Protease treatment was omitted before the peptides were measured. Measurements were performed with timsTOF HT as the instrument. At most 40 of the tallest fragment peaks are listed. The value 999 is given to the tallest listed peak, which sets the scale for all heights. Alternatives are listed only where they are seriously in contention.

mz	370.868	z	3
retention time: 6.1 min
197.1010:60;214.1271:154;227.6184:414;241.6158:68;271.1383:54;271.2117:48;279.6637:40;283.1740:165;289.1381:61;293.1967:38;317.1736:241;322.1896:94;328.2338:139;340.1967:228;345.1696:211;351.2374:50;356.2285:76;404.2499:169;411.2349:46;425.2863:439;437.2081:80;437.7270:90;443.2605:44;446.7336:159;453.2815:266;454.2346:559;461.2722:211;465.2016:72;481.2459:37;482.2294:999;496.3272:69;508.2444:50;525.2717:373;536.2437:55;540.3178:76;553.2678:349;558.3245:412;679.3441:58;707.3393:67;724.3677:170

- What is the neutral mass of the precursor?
  Applying (m/z − 1.00728) × 3 yields 1109.582 Da.

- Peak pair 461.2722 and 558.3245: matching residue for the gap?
  The spacing of 97.0523 matches proline (P), whose residue mass is 97.0528.

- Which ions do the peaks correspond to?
  404.2499: y4 | 461.2722: y5 | 558.3245: y6 | 279.6637: y6²⁺ | 214.1271: b2 | 345.1696: b3 | 482.2294: b4 | 241.6158: b4²⁺ | 553.2678: b5 | 707.3393: b7 | 446.7336: b9²⁺ | 443.2605: y5-H2O | 540.3178: y6-H2O | 197.1010: b2-NH3 | 465.2016: b4-NH3 | 536.2437: b5-NH3 | 437.7270: b9-H2O²⁺ | 317.1736: a3 | 454.2346: a4 | 525.2717: a5 | 679.3441: a7 | 283.1740: PGK internal | 340.1967: PGKG internal | 356.2285: GKGL internal | 453.2815: PGKGL internal

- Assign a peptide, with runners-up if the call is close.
  #1 GRMHAPGKGLS: secure, 99%

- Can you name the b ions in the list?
  b2, b3, b4, b5, b7 and b9.

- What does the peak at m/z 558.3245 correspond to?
  The signal at m/z 558.3245 is annotated y6: the last 6 residues (PGKGLS), charge 1+.